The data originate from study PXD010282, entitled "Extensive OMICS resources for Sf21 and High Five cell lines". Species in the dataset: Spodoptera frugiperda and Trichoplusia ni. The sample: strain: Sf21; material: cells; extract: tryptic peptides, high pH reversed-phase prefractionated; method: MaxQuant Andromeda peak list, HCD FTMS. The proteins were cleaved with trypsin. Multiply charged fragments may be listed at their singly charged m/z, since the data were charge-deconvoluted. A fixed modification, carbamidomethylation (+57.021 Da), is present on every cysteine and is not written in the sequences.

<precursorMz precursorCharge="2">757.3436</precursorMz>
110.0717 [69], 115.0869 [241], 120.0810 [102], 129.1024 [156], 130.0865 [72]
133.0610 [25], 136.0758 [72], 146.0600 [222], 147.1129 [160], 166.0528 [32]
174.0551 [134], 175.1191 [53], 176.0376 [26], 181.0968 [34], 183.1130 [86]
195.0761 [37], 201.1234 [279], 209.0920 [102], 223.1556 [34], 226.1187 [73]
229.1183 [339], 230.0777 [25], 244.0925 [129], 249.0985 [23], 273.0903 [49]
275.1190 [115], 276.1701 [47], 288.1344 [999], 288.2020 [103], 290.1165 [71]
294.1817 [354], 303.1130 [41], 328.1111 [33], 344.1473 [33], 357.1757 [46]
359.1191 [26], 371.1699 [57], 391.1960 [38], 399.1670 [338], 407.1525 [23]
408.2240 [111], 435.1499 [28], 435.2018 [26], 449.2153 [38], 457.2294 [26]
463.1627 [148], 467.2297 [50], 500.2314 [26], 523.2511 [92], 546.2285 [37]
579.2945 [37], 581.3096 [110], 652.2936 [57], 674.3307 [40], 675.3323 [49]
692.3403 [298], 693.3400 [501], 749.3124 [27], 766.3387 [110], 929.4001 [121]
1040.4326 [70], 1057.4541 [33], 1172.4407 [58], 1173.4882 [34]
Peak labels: y1 (147.1129); y2 (294.1817); y3 (408.2240); y4 (523.2511); y5 (652.2936); y6 (766.3387); y7 (929.4001); y8 (1057.4541); b2 (229.1183); b4 (457.2294); y1-H2O (129.1024); y1-NH3 (130.0865); y2-H2O (276.1701); y3-NH3 (391.1960); y6-NH3 (749.3124); y8-NH3 (1040.4326); a2 (201.1234); int. DID (344.1473); int. IDQ (357.1757); int. NED (359.1191); F immonium (120.0810); Y immonium (136.0758)
Interpretation: IDIDQYNEDNFK
Posterior probability: 99%
Explained intensity: 34% | Backbone bonds with an ion: 9 of 11 | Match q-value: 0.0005 | Observed mass: 1512.673 Da | Order not shown by the fragments: I1-D2, I3-D4